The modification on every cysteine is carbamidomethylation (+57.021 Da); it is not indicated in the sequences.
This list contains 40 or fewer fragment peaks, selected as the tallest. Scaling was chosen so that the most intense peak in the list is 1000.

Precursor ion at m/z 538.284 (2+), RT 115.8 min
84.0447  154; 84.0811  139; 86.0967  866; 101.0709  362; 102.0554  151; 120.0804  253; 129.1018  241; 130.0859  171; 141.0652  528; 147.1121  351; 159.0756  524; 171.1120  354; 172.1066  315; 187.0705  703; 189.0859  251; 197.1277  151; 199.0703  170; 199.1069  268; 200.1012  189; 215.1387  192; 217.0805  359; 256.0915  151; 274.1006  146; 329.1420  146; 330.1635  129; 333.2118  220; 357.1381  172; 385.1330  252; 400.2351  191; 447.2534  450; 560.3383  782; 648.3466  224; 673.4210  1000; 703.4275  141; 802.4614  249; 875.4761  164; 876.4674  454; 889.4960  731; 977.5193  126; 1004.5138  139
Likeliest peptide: ADSELLNSVK
Confidence: 0.99
PTMs: none
Monoisotopic mass: 1074.5557 Da
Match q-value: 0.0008
Precursor neutral mass: 1074.553 Da
Peaks accounted for:
84.0447  154 imm. E-H2O; 84.0811  139 imm. K-NH3; 86.0967  866 imm. L/I; 101.0709  362 none; 102.0554  151 imm. E; 120.0804  253 none; 129.1018  241 y1-H2O; 130.0859  171 y1-NH3; 141.0652  528 none; 147.1121  351 y1; 159.0756  524 a2; 171.1120  354 none; 172.1066  315 none; 187.0705  703 b2; 189.0859  251 internal SE-CO; 197.1277  151 none; 199.0703  170 internal SE-H2O; 199.1069  268 none; 200.1012  189 none; 215.1387  192 none; 217.0805  359 internal SE; 256.0915  151 b3-H2O; 274.1006  146 b3; 329.1420  146 none; 330.1635  129 internal SEL; 333.2118  220 y3; 357.1381  172 none; 385.1330  252 b4-H2O; 400.2351  191 none; 447.2534  450 y4; 560.3383  782 y5; 648.3466  224 none; 673.4210  1000 y6; 703.4275  141 none; 802.4614  249 y7; 875.4761  164 none; 876.4674  454 none; 889.4960  731 y8; 977.5193  126 none; 1004.5138  139 y9

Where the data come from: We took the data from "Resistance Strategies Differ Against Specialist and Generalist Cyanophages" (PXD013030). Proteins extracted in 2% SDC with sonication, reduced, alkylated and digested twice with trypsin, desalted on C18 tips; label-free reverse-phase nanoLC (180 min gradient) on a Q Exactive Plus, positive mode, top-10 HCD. Conditions of this sample: organism: Synechococcus; treatment: cyanophage infection. Digestion of the proteins employed trypsin. Fragmentation: HCD.